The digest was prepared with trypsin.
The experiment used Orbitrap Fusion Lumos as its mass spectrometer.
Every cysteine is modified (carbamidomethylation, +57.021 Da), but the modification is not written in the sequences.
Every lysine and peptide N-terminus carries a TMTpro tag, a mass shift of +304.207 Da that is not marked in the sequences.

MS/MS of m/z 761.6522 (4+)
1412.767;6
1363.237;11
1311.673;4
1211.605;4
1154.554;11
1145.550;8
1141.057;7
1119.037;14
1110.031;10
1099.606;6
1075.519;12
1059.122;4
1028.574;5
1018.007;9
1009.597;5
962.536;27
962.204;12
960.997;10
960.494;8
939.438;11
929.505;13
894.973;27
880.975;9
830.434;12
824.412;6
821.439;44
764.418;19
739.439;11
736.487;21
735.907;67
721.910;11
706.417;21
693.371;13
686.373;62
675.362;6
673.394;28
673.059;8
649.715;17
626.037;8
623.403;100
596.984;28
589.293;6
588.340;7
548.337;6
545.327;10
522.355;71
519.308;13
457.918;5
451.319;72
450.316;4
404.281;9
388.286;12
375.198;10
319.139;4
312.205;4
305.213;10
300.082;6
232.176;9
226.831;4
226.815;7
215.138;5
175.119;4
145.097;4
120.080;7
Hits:
* VDSSMN[Deamidated]KVGNFMDDSAITAK, 99%
PTMs: deamidation on N6; Precursor mass error: -0.9 ppm; Cleavages seen: 18 of 19; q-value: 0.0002; Measured neutral mass: 3042.580 Da; Stretches of unproven order: none
Peak annotations: y3 at 623.40, y1 at 451.32, y2 at 522.36, b8^2 at 735.91, b7^2 at 686.37, b10^2 at 821.44, b11^2 at 894.97, y4 at 736.49, b9^2 at 764.42, b15^2 at 1119.04, b2 at 519.31, b4 at 693.37, b14^2 at 1075.52, b6 at 939.44, b16^2 at 1154.55, b12^2 M+1 at 961.00, intact tag at 305.21, b15-H2O^2 at 1110.03, b13^2 at 1018.01, b1 at 404.28, b12^2 at 960.49, b16-H2O^2 at 1145.55, imm F at 120.08, b4-H2O at 675.36, int(N[Deamidated]K) at 548.34, b5 at 824.41, int(IT) at 215.14, int(GNF) at 319.14, y3^2 at 312.21